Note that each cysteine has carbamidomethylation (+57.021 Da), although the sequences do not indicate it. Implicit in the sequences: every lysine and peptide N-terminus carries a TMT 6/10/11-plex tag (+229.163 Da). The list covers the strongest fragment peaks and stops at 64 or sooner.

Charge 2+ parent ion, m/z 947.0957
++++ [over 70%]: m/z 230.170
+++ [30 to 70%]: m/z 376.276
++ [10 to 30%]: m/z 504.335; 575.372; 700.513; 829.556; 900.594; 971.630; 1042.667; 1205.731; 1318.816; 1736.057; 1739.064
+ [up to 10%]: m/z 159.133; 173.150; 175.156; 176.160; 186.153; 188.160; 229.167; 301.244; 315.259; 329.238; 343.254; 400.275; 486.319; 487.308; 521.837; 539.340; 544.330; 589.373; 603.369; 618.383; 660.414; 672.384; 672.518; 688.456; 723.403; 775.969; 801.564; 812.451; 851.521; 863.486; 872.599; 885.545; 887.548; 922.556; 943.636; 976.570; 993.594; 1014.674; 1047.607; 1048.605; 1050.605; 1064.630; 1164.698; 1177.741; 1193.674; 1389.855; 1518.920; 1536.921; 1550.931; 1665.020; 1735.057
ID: IKEAAAYIAQK
Probability correct: 99%
Chemical formula: C79[13C]12H152N17[15N]3O22 | Theoretical neutral mass: 1892.1704 Da | Precursor error: +3.4 ppm | Bonds covered: 10 of 10 | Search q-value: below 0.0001 | From protein: Myomesin-1 (Myom1, Q62234) | Protein's organism: Mus musculus | Precursor neutral mass: 1892.177 Da | Residues the ladder does not order: none
Ion assignments: 230.17 is tag ion, 376.28 is y1, 1042.67 is b6, 575.37 is y3, 1205.73 is b7, 971.63 is b5, 829.56 is b3, 504.34 is y2, 900.59 is b4, 700.51 is b2, 1318.82 is b8, 315.26 is a1, 521.84 is b6++, 688.46 is y4, 343.25 is b1, 603.37 is b7++, 1177.74 is a7, 851.52 is y5, 922.56 is y6, 801.56 is a3, 1064.63 is y8, 1389.86 is b9, 672.52 is a2, 487.31 is y2-NH3, 486.32 is b5++, 943.64 is a5, 1014.67 is a6, 872.60 is a4, 993.59 is y7, 1193.67 is y9, 775.97 is y10++, 1047.61 is y8-NH3, 1550.93 is y10, 976.57 is y7-NH3

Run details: organism=Mus musculus. The proteins had been digested by trypsin. Mass spectrometer used: Q Exactive HF.